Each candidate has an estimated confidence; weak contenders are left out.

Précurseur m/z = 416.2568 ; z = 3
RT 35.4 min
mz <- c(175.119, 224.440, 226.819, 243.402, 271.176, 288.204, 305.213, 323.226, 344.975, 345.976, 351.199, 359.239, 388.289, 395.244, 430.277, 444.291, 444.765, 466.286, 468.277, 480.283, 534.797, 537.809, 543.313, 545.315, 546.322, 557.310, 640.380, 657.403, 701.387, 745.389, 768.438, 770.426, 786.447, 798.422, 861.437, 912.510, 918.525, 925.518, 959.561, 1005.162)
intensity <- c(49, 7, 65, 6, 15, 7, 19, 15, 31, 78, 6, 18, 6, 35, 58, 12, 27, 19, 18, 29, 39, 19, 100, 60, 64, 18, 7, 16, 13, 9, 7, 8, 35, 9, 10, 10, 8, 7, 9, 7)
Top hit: [TMTpro]-REQVAALR, 99%
Modified residues: a TMTpro tag on the N-terminus | Monoisotopic mass: 1245.7478 Da | Explained intensity: 32% | Bond coverage: 6 of 7 | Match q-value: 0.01
Explained peaks: {"430.28": "y(4)", "175.12": "y(1)", "786.45": "y(7)", "480.28": "b(6)²⁺", "444.77": "b(5)²⁺", "305.21": "tag ion", "359.24": "y(3)", "657.40": "y(6)", "271.18": "y(2)-NH3", "701.39": "b(3)-NH3", "959.56": "b(6)", "768.44": "y(7)-H2O", "288.20": "y(2)", "640.38": "y(6)-NH3", "351.20": "b(3)-NH3²⁺"}

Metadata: Proteins were cut into peptides with trypsin. Tandem mass spectra were obtained on Orbitrap Fusion Lumos.